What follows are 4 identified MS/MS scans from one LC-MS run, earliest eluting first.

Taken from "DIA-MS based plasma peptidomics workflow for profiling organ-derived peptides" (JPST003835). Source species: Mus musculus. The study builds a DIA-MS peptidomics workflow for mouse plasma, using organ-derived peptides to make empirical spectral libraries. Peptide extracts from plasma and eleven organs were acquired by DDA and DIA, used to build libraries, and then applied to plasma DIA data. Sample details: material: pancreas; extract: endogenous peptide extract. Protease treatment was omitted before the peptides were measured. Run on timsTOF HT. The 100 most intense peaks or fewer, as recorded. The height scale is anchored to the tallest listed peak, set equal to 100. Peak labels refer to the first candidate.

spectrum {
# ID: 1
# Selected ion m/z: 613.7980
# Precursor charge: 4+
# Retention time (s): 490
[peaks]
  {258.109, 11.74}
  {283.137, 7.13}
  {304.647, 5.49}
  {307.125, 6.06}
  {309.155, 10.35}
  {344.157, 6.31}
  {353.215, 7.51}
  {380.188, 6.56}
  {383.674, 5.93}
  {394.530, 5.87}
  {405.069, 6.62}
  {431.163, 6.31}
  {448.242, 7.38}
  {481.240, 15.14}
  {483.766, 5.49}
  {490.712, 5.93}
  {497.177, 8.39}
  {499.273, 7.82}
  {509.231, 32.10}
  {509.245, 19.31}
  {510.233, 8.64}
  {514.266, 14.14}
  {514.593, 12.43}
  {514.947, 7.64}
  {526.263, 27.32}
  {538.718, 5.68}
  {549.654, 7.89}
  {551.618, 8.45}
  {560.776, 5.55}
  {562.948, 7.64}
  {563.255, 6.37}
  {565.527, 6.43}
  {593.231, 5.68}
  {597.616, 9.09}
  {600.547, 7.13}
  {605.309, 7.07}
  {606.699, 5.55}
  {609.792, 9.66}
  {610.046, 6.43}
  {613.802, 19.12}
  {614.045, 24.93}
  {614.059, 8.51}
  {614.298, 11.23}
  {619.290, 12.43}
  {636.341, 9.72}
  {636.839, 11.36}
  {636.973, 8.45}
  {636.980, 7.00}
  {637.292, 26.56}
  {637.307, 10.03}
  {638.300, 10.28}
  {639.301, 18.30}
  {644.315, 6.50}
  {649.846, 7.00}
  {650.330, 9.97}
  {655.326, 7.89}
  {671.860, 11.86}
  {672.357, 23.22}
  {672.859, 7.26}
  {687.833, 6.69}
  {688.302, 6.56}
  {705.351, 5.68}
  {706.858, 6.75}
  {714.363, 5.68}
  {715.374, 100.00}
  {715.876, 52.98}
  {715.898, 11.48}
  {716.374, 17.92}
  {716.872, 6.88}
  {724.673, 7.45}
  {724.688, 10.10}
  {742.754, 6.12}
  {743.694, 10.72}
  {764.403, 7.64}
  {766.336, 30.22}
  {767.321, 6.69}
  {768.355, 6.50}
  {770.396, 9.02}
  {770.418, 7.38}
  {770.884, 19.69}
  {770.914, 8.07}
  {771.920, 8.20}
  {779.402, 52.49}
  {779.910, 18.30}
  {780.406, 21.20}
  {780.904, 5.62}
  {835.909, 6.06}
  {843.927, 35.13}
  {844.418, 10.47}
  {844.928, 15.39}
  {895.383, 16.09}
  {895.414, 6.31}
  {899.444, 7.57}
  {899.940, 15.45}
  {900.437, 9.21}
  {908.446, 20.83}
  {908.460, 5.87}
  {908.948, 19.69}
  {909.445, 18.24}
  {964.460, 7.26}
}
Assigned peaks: 705.35 = y6, 636.34 = y11 2+, 671.86 = y12 2+ +A, 448.24 = y12 3+, 715.37 = y13 2+ +S, 779.40 = y14 2+ +Q, 843.93 = y15 2+ +E, 562.95 = y15 3+, 908.45 = y16 2+ +E, 283.14 = b4, 380.19 = b5 +P, 509.23 = b6 +E, 637.29 = b7 +Q, 766.34 = b8 +E, 895.38 = b9 +E, 688.30 = y6-NH3, 706.86 = y13-NH3 2+, 770.40 = y14-H2O 2+, 770.88 = y14-NH3 2+, 899.44 = y16-H2O 2+, 899.94 = y16-NH3 2+, 619.29 = b7-H2O, 481.24 = a6, 613.80 = prec 4+, 258.11 = internal EQ, 344.16 = internal QSAG, 510.23 = b6 iso1, 614.06 = prec 4+ iso1, 636.84 = y11 2+ iso1, 638.30 = b7 iso1, 715.88 = y13 2+ iso1, 716.37 = y13 2+ iso2, 716.87 = y13 2+ iso3, 779.91 = y14 2+ iso1, 780.41 = y14 2+ iso2, 780.90 = y14 2+ iso3, 900.44 = y16-NH3 2+ iso1, 908.95 = y16 2+ iso1, 909.45 = y16 2+ iso2
Ranked matches:
#1 PGAGPEQEEQSAGQKRPSKNDEL | fairly high
Molecular formula: C100H162N32O40
Calculated mass: 2451.1626 Da
Precursor mass error: +0.1 ppm
Protein's organism: Mus musculus
Stretches of unproven order: P1-G4, G13-P17, S18-L23

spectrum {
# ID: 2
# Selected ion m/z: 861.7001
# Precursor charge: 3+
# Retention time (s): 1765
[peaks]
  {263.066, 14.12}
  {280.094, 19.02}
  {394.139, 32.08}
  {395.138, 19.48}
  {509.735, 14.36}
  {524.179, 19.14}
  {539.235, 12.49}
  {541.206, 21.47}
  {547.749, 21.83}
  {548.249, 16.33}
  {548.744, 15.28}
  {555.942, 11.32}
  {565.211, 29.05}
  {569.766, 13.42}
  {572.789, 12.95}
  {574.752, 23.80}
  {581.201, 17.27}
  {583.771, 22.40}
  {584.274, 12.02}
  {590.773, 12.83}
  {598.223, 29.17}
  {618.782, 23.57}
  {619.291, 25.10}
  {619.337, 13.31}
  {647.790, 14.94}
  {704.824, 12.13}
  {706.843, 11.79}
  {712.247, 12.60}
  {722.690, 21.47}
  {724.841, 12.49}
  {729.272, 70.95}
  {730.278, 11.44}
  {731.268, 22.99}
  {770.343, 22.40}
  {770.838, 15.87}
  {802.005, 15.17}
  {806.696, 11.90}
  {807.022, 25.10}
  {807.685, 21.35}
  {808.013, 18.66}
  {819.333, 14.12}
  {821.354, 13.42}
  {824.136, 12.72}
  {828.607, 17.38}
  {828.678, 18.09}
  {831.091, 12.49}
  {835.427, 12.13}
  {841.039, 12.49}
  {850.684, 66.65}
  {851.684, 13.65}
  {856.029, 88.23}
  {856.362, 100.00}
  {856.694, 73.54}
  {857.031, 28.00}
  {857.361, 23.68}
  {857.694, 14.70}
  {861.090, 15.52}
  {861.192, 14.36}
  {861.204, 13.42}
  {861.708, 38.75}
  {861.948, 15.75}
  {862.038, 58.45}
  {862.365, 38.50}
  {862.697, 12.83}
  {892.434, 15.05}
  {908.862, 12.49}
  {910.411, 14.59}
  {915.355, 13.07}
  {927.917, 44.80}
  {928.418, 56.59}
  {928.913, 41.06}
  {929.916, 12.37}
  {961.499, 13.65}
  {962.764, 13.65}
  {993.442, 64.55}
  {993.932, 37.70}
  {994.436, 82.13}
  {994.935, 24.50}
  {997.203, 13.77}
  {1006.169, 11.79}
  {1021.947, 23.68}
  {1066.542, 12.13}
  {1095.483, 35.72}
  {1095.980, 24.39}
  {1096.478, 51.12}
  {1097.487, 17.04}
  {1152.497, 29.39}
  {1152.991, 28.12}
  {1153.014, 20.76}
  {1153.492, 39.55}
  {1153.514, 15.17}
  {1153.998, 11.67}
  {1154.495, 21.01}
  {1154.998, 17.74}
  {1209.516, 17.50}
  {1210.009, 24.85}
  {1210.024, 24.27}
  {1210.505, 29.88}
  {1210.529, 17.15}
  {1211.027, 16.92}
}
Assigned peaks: 280.09 = y2 +NM[Oxidation], 394.14 = y3 +N, 541.21 = y4 +F, 598.22 = y5 +G, 729.27 = y6 +M, 547.75 = b9 2+, 618.78 = b11 2+ +AA, 927.92 = b17 2+, 993.44 = b18 2+ +M, 1021.95 = b19 2+ +G, 1095.48 = b20 2+ +F, 1152.50 = b21 2+ +N, 1209.52 = b22 2+ +N, 263.07 = y2-NH3, 524.18 = y4-NH3, 581.20 = y5-NH3, 712.25 = y6-NH3, 539.24 = b9-NH3 2+, 574.75 = b10-NH3 2+, 856.03 = prec-NH3 3+, 548.25 = b9 2+ iso1, 730.28 = y6 iso1, 856.36 = prec-NH3 3+ iso1, 856.69 = prec-NH3 3+ iso2, 857.03 = prec-NH3 3+ iso3, 928.42 = b17 2+ iso1, 928.91 = b17 2+ iso2, 1095.98 = b20 2+ iso1, 1096.48 = b20 2+ iso2, 1152.99 = b21 2+ iso1, 1153.49 = b21 2+ iso2, 1154.00 = b21 2+ iso3, 1210.01 = b22 2+ iso1, 1210.02 = b22 2+ iso1, 1210.51 = b22 2+ iso2, 1210.53 = b22 2+ iso2, 1211.03 = b22 2+ iso3
Ranked matches:
#1 SMMRQFQQGAAGNMKGMMGFNNM[Oxidation] | high
Molecular formula: C104H167N33O32S6
Calculated mass: 2582.0779 Da
Precursor mass error: +0.2 ppm
Stretches of unproven order: S1-G9, G12-M17

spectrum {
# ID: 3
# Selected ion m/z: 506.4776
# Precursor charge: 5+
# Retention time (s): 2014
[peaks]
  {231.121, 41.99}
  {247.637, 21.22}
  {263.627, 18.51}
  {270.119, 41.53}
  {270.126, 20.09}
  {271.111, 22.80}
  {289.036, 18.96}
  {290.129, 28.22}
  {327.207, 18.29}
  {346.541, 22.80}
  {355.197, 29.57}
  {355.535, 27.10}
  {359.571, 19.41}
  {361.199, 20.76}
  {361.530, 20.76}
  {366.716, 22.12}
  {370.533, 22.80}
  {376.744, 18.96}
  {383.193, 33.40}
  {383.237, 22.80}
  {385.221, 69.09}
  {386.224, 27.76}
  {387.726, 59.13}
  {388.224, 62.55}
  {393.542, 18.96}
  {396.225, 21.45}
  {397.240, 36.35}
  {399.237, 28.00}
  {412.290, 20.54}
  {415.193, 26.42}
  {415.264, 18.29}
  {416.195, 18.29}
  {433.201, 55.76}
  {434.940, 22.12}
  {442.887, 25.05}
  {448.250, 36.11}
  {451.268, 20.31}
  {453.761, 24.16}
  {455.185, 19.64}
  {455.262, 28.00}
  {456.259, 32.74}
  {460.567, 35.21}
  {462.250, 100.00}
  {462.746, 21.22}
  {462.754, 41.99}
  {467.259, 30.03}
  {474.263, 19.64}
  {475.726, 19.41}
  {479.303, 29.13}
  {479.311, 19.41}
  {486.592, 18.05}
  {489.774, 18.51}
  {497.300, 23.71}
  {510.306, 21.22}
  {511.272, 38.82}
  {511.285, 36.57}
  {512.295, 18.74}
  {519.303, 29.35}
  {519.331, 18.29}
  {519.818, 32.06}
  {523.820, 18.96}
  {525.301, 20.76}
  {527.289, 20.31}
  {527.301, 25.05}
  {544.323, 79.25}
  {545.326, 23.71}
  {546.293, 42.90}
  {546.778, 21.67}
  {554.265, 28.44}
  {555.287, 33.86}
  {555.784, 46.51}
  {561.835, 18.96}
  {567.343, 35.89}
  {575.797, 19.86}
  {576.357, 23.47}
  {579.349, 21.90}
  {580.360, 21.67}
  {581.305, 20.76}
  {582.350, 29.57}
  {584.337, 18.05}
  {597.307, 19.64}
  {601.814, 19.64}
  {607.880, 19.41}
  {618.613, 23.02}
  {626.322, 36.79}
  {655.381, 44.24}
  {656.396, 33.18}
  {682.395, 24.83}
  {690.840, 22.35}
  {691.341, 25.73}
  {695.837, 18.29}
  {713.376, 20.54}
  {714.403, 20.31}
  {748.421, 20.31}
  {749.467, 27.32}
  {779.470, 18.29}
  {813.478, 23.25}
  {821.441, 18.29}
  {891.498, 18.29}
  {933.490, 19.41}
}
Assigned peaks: 270.12 = y2 +HN, 626.32 = y5 +DKL, 455.26 = y8 2+ +AVL, 519.30 = y9 2+ +K, 346.54 = y9 3+, 385.22 = b3 +RLD, 456.26 = b4 +A, 527.29 = b5 +A, 655.38 = b6 +K, 462.25 = b8 2+ +HM, 555.29 = b9 2+ +W, 370.53 = b9 3+, 247.64 = y4-NH3 2+, 361.20 = y6-H2O 2+, 821.44 = y7-NH3, 891.50 = y8-H2O, 510.31 = y9-H2O 2+, 567.34 = y10-NH3 2+, 387.73 = b7-H2O 2+, 546.29 = b9-H2O 2+, 546.78 = b9-NH3 2+, 383.19 = internal PGDI, 412.29 = internal IKAV, 455.19 = internal HMW, 511.29 = internal PGDIK, 386.22 = b3 iso1, 462.75 = b8 2+ iso1, 555.78 = b9 2+ iso1
Ranked matches:
#1 RLDAAKHMWPGDIKAVLDKLHN | high
Molecular formula: C113H182N34O30S
Calculated mass: 2527.3482 Da
Precursor mass error: +1.4 ppm
Stretches of unproven order: R1-D3, H7-M8, P10-I13, A15-L17, D18-L20, H21-N22

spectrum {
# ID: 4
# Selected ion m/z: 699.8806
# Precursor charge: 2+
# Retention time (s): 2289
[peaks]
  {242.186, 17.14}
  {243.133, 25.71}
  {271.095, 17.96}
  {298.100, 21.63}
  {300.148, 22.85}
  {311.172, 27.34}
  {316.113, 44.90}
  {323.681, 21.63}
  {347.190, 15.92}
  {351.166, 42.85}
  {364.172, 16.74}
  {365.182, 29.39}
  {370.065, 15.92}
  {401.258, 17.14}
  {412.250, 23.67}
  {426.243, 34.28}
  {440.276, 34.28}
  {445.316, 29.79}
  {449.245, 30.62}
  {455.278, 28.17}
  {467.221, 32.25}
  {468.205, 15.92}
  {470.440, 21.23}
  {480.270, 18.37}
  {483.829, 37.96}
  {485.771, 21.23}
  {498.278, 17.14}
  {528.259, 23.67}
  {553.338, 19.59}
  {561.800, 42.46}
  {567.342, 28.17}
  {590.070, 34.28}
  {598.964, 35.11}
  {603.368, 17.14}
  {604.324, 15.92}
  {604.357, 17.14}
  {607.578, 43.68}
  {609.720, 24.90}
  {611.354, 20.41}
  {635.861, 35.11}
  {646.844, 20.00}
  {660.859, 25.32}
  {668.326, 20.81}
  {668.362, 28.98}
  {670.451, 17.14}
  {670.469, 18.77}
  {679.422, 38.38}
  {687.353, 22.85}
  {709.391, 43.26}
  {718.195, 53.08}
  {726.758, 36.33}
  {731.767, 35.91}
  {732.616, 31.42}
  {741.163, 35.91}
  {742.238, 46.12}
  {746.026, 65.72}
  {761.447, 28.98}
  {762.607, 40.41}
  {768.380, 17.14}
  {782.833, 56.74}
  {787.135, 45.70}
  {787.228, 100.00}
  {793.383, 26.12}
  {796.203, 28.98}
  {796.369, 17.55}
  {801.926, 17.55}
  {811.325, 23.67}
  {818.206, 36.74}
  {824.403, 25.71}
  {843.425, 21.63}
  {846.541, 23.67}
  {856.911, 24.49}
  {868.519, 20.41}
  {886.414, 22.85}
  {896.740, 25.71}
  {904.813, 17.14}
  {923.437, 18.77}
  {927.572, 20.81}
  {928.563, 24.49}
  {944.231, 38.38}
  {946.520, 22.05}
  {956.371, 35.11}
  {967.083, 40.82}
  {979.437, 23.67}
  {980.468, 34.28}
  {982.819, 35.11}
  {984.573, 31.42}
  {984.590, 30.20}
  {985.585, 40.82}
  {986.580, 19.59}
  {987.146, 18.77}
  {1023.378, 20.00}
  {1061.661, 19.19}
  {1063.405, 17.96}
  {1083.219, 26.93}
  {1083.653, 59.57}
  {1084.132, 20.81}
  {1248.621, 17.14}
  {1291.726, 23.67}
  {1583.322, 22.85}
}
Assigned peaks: 670.47 = y6, 927.57 = y9 +GEA, 984.59 = y10 +G, 1083.65 = y11 +V, 316.11 = b3 +ADE, 528.26 = b11 2+, 455.28 = y9-H2O 2+, 298.10 = b3-H2O
Ranked matches:
#1 ADEVGGEALGRLLV | fairly high
Molecular formula: C60H103N17O21
Calculated mass: 1397.7514 Da
Precursor mass error: -3.4 ppm
Protein's organism: Mus musculus
Stretches of unproven order: A1-E3, G6-A8, L9-R11, L12-V14